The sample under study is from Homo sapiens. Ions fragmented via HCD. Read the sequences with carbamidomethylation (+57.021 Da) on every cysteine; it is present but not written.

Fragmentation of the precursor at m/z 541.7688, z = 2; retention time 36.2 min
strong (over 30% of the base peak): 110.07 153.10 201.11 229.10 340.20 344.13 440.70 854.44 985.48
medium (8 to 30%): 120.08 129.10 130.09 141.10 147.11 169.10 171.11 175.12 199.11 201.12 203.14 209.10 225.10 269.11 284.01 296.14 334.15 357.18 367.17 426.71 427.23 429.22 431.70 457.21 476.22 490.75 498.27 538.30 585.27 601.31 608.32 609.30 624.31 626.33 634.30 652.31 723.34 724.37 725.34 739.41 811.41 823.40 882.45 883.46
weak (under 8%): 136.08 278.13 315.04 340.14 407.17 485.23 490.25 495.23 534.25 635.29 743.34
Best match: PMDIQASHAL (99%)
PTMs: none
Theoretical neutral mass: 1081.5226 Da
Precursor error: +0.4 ppm
Cleavages seen: 9 of 9
Protein: Gastrin-releasing peptide receptor (GRPR, P30550)
Species: Homo sapiens
Observed mass: 1081.523 Da
Stretches of unproven order: none
Annotated peaks:
y2	203.14
y3	340.20
y4	427.23
y5	498.27
y6	626.33
y7	739.41
y8	854.44
y9	985.48
b2	229.10
b3	344.13
b4	457.21
b5	585.27
b7	743.34
b8^2+	440.70
b9^2+	476.22
y6-H2O	608.32
y6-NH3	609.30
b8-H2O^2+	431.70
a2	201.11
a4	429.22
HA internal	209.10
SH internal	225.10
ASH-H2O internal	278.13
ASH internal	296.14
DIQ internal	357.18
ASHA internal	367.17
Imm-H	110.07